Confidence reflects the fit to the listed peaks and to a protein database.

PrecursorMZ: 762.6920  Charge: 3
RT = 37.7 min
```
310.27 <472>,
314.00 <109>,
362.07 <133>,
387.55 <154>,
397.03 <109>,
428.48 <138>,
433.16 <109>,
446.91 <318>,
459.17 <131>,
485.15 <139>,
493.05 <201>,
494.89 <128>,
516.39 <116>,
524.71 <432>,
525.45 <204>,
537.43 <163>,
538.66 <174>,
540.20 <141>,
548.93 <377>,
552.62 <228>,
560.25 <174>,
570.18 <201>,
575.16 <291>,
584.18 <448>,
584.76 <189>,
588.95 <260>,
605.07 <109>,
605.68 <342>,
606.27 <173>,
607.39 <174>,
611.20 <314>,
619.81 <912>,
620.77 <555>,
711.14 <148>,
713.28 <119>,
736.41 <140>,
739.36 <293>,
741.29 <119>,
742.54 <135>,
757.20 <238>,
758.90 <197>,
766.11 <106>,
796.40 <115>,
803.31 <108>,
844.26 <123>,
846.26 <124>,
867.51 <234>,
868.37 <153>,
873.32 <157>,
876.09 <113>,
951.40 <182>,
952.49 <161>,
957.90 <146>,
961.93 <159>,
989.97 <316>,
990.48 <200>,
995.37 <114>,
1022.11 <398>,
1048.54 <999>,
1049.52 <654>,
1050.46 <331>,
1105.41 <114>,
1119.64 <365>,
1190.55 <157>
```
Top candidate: DKGHDMHM(ox)QAAPSQAELLYK
Reliability: 0.60
Could also be: DKGHDM(ox)HMQAAPSQAELLYK - 0.35
The site of the modification is ambiguous.
Assigned peaks, taking the likeliest candidate: {"y2": 310.27, "y6": 736.41, "y9": 1048.54, "y10": 1119.64, "y10^2": 560.25, "y11": 1190.55, "y18^2": 1022.11, "b9^2": 548.93, "b10^2": 584.18, "b11^2": 619.81, "b16^2": 876.09, "b7-H2O": 803.31, "y8 or b8-NH3": 951.40, "y9 M+1": 1049.52}

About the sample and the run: The sample analysed here came from Arabidopsis thaliana. Enzyme: trypsin. Fragmentation: HCD; instrument: Orbitrap Fusion. Fragment m/z values are accurate only to about 0.5.